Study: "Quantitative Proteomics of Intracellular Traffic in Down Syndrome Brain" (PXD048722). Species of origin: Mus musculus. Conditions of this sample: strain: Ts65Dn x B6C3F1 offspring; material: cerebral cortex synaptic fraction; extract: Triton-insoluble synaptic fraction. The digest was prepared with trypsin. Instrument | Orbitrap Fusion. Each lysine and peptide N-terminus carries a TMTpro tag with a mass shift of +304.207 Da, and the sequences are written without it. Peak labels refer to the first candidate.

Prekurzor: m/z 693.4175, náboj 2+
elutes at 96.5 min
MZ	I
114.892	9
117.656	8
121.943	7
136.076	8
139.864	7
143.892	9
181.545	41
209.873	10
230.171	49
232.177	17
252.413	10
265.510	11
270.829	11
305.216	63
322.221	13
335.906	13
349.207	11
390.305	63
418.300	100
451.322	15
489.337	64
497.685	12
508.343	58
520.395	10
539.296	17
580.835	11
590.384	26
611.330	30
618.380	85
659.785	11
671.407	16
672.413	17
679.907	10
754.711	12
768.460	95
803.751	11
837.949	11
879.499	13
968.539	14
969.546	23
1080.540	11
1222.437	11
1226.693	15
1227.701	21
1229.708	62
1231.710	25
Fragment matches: 451.322 = y1, 508.343 = y2, 671.407 = y3, 768.460 = y4, 968.539 = y6, 418.300 = b1, 489.337 = b2, 618.380 = b3, 879.499 = y5-H2O, 390.305 = a1, 590.384 = a3, 136.076 = immonium Y, 305.216 = tag ion
Match: LAEPYGK [confident, 99%]
Mods: only the fixed ones; Chemical formula: C52[13C]14H106N10[15N]4O17; Mass error: -0.5 ppm; Bond coverage: 6 of 6; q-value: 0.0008; Order taken from the database: none